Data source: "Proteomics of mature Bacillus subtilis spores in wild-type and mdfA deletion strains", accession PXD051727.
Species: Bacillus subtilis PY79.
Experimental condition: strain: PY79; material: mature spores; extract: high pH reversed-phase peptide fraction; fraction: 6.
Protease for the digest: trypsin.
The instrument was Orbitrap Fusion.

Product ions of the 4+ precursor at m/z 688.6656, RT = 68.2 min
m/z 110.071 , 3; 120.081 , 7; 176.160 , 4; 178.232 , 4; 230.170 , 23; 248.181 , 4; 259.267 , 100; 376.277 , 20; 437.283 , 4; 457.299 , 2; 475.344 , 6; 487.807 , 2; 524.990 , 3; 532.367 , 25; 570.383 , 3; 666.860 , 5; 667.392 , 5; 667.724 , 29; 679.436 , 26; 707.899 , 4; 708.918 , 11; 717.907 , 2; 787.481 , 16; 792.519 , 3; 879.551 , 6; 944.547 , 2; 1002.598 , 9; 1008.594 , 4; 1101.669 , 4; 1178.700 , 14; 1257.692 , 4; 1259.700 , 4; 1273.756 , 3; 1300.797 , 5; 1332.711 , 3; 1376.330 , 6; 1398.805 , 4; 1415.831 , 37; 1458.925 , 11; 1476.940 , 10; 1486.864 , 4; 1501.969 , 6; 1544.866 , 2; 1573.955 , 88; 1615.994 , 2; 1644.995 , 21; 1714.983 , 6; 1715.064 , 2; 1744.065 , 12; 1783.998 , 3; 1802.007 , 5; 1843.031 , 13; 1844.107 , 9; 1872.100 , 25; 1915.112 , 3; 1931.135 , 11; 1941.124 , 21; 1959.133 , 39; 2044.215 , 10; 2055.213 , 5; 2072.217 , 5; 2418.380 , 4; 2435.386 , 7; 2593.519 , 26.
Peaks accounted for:
376.28	y1
475.34	y2
532.37	y3
679.44	y4
792.52	y5
879.55	y6
1008.59	y7
1178.70	y9
437.28	b4++
1002.60	b5
1101.67	b6
1458.93	b7
1573.96	b8
787.48	b8++
1645.00	b9
1744.07	b10
2055.21	b13-H2O
1376.33	precursor++
120.08	imm(F)
230.17	whole tag
Sequences that fit: {"[+229.1629]-ANK[+229.1629]TEVK[+229.1629]DAVESIFGVK[+229.1629]": 0.99}
Formula: C113[13C]16H215N25[15N]4O35
Theoretical neutral mass: 2750.6354 Da
Mass error: -0.7 ppm
Matched intensity: 40%
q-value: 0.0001
Source protein: Large ribosomal subunit protein uL23 (rplW, P42924)
Residues: 34-50
Taxon: Bacillus subtilis
Order not fixed by the main ion series: A1-T4